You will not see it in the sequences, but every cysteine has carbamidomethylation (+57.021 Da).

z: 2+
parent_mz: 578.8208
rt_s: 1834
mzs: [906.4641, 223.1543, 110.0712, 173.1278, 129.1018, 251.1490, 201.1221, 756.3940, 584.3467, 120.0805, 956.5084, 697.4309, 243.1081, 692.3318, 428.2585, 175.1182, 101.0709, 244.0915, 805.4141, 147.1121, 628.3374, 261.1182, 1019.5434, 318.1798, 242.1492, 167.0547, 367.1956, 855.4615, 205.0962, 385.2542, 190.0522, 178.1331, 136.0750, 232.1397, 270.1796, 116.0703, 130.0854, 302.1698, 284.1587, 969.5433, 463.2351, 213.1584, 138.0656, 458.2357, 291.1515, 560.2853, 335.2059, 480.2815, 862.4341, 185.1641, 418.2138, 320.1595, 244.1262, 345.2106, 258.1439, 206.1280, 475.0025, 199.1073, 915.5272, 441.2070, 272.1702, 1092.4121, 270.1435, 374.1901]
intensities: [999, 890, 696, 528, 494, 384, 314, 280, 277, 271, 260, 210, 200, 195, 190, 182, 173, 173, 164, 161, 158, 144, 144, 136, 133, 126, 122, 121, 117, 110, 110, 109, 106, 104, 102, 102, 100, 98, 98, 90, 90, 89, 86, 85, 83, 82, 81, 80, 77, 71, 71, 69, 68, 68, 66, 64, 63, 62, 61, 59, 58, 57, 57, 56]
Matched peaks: 175.1182 [y1 +R], 272.1702 [y2 +P], 385.2542 [y3 +I], 628.3374 [y6 +AGD], 756.3940 [y7 +Q], 855.4615 [y8 +V], 956.5084 [y9 +T], 201.1221 [b2 +TV], 302.1698 [b3 +T], 284.1587 [b3-H2O], 173.1278 [a2], 101.0709 [immonium Q]
Best candidate: TVTVQAGDIPR [99%]
PTMs: none; Calculated mass: 1155.6248 Da; Explained intensity: 21%; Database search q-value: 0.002; Order taken from the database: T1-V2, A6-D8

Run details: Sample origin: Actinia fragacea. SDT lysis with sonication (tissues homogenised), FASP with trypsin digestion, C18 desalting; nano-LC-MS/MS on PepMap C18 column, Q Exactive HF, positive mode, data-dependent top-15 acquisition. Recorded for this sample: extract: SDT buffer protein extract, trypsin digest. Protein digestion was performed with trypsin. The mass spectrometer used for acquisition was Q Exactive HF.